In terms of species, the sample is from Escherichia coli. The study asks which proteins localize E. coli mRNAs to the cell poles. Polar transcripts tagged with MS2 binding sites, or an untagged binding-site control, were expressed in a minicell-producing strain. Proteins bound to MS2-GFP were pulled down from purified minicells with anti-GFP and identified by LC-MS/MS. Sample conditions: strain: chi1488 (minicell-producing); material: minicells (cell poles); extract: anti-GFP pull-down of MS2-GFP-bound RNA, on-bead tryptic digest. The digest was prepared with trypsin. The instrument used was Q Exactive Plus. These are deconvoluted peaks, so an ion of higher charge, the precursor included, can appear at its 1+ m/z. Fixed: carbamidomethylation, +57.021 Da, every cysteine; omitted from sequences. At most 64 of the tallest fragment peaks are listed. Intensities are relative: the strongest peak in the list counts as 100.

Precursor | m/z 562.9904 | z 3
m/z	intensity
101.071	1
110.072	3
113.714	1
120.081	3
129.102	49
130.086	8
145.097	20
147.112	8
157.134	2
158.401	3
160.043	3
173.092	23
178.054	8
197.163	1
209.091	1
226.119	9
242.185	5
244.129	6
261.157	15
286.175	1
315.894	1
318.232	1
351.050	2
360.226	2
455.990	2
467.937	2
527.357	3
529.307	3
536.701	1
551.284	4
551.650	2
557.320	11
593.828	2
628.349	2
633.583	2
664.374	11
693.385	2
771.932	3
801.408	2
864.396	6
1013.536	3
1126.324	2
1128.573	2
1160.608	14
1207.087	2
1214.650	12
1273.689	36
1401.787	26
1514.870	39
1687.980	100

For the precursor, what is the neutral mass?
1685.949 Da, obtained as 3 × (m/z − 1.00728).

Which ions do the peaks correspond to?
147.11 = y(1) +K | 261.16 = y(2) +N | 360.23 = y(3) +V | 1160.61 = y(10) | 1273.69 = y(11) +L | 1401.79 = y(12) +K | 467.94 = y(12)^3 | 1514.87 = y(13) +L | 529.31 = y(14)^3 +A | 173.09 = b(2) +TA | 286.18 = b(3) +L | 527.36 = b(5) +KL | 551.28 = b(10)^2 | 1214.65 = b(11) +I | 664.37 = b(12)^2 +I | 129.10 = y(1)-H2O | 130.09 = y(1)-NH3 | 244.13 = y(2)-NH3 | 628.35 = y(11)-H2O^2 | 145.10 = a(2) | 557.32 = precursor-NH3^3 | 242.19 = int LK

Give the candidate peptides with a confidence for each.
TALKLGMDRDIIVNK, probability 0.99